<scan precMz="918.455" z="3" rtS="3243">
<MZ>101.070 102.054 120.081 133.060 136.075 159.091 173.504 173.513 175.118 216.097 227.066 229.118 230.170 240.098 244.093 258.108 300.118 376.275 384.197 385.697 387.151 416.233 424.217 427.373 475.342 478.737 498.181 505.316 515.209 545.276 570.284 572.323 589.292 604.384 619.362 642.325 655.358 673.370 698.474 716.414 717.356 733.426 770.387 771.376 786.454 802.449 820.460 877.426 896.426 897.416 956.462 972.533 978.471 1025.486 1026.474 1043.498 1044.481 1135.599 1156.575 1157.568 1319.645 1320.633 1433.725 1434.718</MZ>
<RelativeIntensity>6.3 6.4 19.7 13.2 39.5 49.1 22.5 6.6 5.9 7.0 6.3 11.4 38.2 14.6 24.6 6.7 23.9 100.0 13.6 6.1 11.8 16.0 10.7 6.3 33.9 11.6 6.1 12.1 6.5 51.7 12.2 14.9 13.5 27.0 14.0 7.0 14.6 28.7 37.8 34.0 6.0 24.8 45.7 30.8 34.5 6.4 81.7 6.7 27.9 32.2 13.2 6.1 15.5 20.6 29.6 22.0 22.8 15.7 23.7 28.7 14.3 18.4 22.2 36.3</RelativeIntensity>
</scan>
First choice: [+229.1629]-ADEPQWSLYPSDSQ[+0.9840]VSEEVK[+229.1629]
Chance of being right: 0.95
Mods: a TMT 6/10/11-plex tag on the N-terminus, deamidation on Q14 and a TMT 6/10/11-plex tag on K20
Calculated mass: 2752.3485 Da
Matched intensity: 58%
From protein: Secretogranin-1 (CHGB, P05060)
Position in protein: 134-153
Taxon: Homo sapiens
Residues the ladder does not order: A1-D2, P10-D12, S13-V15
Labelled peaks: immonium Q at 101.070, immonium E at 102.054, immonium Y at 136.075, immonium W at 159.091, int. Q[+0.9840]V at 229.118, intact tag at 230.170, int. PSD at 300.118, y1 at 376.275, int. PSDS at 387.151, b2 at 416.233, y2 at 475.342, b3 at 545.276, y3 at 604.384, b4 at 642.325, y4 at 733.426, b5 at 770.387, y5-H2O at 802.449, y5 at 820.460, b6 at 956.462, b7-H2O at 1025.486, b7-NH3 at 1026.474, b7 at 1043.498, y8 at 1135.599, b8 at 1156.575, b8 isotope at 1157.568, b9 at 1319.645, y10-NH3 at 1320.633, y11 at 1434.718

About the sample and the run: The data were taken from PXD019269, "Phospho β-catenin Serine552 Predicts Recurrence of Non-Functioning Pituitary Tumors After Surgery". This sample is of Homo sapiens origin. Phosphoproteomic comparison of non-functioning pituitary neuroendocrine tumours grouped as non-invasive/non-recurrent, invasive and recurrent, aiming to find phosphorylation markers of recurrence after surgery. Tumour lysates were pooled per subgroup, TMT 4-plex labelled, combined, fractionated into 12 fractions and each fraction run in duplicate. Sample details: material: pituitary tumour tissue; clinical group: non-functioning pituitary tumour; extract: TiO2 phosphopeptide enrichment; tmt channels: non-invasive/non-recurrent (126), invasive (127, 129), recurrent (130); fraction: bRPLC fraction 12. The sample was digested using trypsin. The fragmentation method was HCD, and the measurements were made on LTQ Orbitrap.